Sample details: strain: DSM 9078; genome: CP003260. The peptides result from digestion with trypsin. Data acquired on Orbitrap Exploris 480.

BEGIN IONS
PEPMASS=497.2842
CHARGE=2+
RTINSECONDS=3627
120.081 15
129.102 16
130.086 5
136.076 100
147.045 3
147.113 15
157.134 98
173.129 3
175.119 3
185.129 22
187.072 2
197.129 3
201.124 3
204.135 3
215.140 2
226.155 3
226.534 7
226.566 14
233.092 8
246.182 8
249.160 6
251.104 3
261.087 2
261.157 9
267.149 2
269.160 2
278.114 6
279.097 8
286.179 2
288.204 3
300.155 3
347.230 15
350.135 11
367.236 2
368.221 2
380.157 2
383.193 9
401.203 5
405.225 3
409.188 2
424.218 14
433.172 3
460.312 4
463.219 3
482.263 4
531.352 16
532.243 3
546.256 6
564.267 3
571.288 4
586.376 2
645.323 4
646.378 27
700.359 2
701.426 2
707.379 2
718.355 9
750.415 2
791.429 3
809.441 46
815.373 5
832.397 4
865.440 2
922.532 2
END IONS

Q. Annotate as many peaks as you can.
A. imm Y (136.076), a2 (157.134), y7 (809.441), y6 (646.378), b2 (185.129), y5 (531.352), y1-H2O (129.102), y3 (347.230), y1 (147.113), internal-YDA (350.135), y2 (246.182), internal-YD (279.097), y1-NH3 (130.086), internal-DALT (401.203), y4 (460.312), b4 (463.219), internal-YD-CO (251.104), y7-H2O (791.429), internal-DAL (300.155), internal-TV-CO (173.129), internal-TV (201.124), internal-LT-H2O (197.129), y7^2 (405.225), internal-LT (215.140), internal-DA (187.072), y8 (922.532)

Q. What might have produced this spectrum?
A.
1) ALYDALTVK | 0.99

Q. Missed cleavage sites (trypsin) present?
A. Missed sites: 0.

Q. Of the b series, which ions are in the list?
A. b2 and b4.

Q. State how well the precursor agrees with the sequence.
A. Calculated m/z 497.2844 implies an error of -0.4 ppm.

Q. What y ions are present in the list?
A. y1, y2, y3, y4, y5, y6, y7 and y8.